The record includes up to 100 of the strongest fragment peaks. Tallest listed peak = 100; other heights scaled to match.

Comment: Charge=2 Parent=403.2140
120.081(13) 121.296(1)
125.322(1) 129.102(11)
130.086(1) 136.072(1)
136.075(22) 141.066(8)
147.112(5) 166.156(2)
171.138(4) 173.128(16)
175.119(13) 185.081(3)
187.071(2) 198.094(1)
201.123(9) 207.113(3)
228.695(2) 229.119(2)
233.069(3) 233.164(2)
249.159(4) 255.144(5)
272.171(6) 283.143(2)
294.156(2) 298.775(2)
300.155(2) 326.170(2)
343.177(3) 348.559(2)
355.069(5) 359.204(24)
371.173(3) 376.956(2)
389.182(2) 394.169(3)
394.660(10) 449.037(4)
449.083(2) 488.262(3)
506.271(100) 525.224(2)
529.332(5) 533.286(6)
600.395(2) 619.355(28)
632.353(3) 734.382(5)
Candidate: GELFPSR [65%]; GELFSPR [15%]
Peak annotations (first sequence): imm(F) (120.081); y1 (175.119); b2 (187.071); b3 (300.155); y3 (359.204); y4-H2O (488.262); y4 (506.271); y5 (619.355)

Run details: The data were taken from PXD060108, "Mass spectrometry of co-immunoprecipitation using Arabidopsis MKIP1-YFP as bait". The specimen is from Arabidopsis thaliana. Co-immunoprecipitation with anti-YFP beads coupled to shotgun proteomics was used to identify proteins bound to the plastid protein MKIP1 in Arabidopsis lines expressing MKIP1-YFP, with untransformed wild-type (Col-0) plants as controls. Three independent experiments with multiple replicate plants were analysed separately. Recorded for this sample: strain: Col-0; extract: anti-YFP co-immunoprecipitate. Digested with trypsin. Acquired on Q Exactive. Charge deconvolution was applied to those fragments whose charge was readable.